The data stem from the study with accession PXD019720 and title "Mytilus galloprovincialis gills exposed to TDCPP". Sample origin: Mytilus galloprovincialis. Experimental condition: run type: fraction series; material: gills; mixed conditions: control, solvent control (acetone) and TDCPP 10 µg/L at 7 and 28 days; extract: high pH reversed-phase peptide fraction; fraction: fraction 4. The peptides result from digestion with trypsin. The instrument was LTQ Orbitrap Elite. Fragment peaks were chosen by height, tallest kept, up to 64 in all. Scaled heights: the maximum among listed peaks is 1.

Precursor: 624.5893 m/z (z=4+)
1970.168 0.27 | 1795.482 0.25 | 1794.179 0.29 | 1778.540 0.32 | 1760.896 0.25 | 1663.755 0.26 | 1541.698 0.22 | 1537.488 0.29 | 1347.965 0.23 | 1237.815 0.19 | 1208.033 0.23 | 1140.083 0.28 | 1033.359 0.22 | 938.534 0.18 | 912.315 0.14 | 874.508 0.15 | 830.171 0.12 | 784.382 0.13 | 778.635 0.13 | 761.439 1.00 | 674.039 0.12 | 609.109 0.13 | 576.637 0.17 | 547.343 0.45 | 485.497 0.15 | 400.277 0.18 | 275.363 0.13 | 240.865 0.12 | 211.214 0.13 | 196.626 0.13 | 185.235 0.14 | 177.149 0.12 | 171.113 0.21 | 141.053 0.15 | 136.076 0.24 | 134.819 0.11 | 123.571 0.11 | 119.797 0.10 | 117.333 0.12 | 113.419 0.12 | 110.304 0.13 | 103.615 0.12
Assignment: [TMT6plex]-AVFVDLEPTVVDEVRTGTYR
Assignment confidence: uncertain
Precursor neutral mass: 2494.328 Da
Fragment matches: b5 = 761.439, b3 = 547.343, immonium Y = 136.076, b2 = 400.277, b6 = 874.508